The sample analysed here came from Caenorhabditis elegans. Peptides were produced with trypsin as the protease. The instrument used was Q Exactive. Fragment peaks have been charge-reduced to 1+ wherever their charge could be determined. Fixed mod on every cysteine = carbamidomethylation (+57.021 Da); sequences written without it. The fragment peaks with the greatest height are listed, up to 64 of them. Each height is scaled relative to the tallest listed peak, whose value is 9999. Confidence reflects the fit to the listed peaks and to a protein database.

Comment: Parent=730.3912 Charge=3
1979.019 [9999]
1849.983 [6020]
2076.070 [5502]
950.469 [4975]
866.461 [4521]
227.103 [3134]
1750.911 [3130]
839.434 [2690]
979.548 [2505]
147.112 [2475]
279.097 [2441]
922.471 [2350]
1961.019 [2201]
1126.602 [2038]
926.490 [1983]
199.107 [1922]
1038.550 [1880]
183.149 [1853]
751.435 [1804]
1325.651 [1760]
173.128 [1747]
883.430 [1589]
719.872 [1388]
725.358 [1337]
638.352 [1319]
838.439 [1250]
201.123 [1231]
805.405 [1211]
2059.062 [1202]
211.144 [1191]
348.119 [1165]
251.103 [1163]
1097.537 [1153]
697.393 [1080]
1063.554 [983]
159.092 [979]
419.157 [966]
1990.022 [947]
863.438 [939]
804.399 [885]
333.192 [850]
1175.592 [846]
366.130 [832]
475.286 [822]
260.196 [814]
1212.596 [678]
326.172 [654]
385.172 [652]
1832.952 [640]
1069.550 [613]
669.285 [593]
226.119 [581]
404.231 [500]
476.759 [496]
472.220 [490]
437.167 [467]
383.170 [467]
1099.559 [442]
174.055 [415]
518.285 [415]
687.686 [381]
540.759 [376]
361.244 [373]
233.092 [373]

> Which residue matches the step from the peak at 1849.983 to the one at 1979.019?
The gap amounts to 129.036; the matching residue is glutamate (E) at residue mass 129.043.

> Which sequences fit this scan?
LPEVERNPQFLDLYNTIK (0.99)

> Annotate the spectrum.
147.112  y1
183.149  a2
199.107  internal PE-CO
211.144  b2
226.119  internal PQ
227.103  internal PE
260.196  y2
326.172  internal PEV
361.244  y3
475.286  y4
638.352  y5
719.872  b12++
725.358  internal PEVERN
751.435  y6
838.439  b7
866.461  y7
979.548  y8
1038.550  y17++
1063.554  b9
1126.602  y9
1750.911  y14
1832.952  y15-NH3
1849.983  y15
1961.019  y16-H2O
1979.019  y16
2059.062  y17-NH3
2076.070  y17

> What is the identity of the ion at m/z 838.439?
m/z 838.439 corresponds to b7, i.e. the first 7 residues (LPEVERN), charge 1+.

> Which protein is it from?
Cullin-associated NEDD8-dissociated protein 1 (cand-1, G5ED41), residues 1228 to 1245.

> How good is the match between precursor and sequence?
Calculated m/z: 730.3915; error: -0.5 ppm.